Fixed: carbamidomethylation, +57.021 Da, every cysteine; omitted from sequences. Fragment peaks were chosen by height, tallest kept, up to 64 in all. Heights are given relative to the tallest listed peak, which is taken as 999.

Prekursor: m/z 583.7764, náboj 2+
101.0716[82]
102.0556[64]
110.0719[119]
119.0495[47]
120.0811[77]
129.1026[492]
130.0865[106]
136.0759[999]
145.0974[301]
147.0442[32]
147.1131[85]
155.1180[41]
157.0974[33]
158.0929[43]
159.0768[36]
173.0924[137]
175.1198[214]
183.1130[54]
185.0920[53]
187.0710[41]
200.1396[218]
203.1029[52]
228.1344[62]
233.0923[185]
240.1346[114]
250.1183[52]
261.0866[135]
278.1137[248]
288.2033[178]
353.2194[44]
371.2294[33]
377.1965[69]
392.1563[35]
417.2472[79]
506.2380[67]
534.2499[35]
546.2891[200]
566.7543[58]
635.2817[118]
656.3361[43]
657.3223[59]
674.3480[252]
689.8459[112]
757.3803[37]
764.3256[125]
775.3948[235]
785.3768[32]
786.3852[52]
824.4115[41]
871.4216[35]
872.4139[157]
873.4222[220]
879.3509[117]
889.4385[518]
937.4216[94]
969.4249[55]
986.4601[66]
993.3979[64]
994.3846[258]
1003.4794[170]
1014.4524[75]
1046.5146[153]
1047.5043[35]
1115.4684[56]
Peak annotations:
* 175.1198 = y1
* 288.2033 = y2
* 417.2472 = y3
* 546.2891 = y4
* 674.3480 = y5
* 775.3948 = y6
* 889.4385 = y7
* 1003.4794 = y8
* 278.1137 = b2
* 392.1563 = b3
* 879.3509 = b7
* 158.0929 = y1-NH3
* 656.3361 = y5-H2O
* 657.3223 = y5-NH3
* 757.3803 = y6-H2O
* 871.4216 = y7-H2O
* 872.4139 = y7-NH3
* 986.4601 = y8-NH3
* 261.0866 = b2-NH3
* 250.1183 = a2
* 101.0716 = Imm-Q
* 102.0556 = Imm-E
* 136.0759 = Imm-Y
First choice: YNNTQEELR
Conf.: 99%
Modified residues: none; Calculated monoisotopic mass: 1165.5364 Da; Mass error: +1.6 ppm; Intensity explained: 50%; Bond coverage: 8 of 8; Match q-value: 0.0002; Protein: Protein FAM184A/B N-terminal domain-containing protein (Tb09.211.1230, Q38E32); Location: 804-812; Neutral mass: 1165.538 Da; Order taken from the database: none

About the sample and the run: The sample was obtained from Trypanosoma brucei. BioID streptavidin enrichment; short SDS-PAGE single band, reduction, alkylation, in-gel trypsin digest; nanoLC C18 108 min gradient on Q Exactive, positive mode, top-12 data-dependent HCD. Enzymatic digestion was performed using trypsin. The experiment used Q Exactive as its mass spectrometer. Fragments with a clear isotope pattern were recalculated as singly charged ions.